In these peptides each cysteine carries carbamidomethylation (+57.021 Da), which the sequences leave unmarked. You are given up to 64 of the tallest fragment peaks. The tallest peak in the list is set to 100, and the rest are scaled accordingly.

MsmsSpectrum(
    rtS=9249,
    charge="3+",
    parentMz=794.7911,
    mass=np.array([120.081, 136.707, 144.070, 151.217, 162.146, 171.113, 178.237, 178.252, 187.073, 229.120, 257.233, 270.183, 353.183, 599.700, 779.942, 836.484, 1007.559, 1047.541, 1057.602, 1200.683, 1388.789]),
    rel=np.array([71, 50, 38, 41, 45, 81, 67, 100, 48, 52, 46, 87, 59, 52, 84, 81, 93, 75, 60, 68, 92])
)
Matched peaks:
* 1200.683 = y11
* 1388.789 = y13 +ST
* 779.942 = y15²⁺ +GL
* 836.484 = y16²⁺ +I
* 1007.559 = y20²⁺
* 171.113 = b2 +VA
* 270.183 = b3 +V
* 229.120 = internal LD
Candidate: VAVVGEGVIGLSTATAILDLAEKR [0.90]
Precursor error: -0.6 ppm
Matched intensity: 46%
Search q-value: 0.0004
Species: Caenorhabditis elegans
Neutral mass: 2381.351 Da
Order taken from the database: V1-A2, G5-V8, G10-L11, S12-T13, A14-R24

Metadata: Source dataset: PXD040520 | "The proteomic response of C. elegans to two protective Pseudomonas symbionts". Source organism: Caenorhabditis elegans. Recorded for this sample: material: whole body; genotype: wild type; treatment: Escherichia coli OP50 (control); time: 12 h post L4 (young adult); medium: peptone-free medium plates. The digesting enzyme was trypsin. MS/MS on Orbitrap Fusion Lumos, fragmentation by HCD.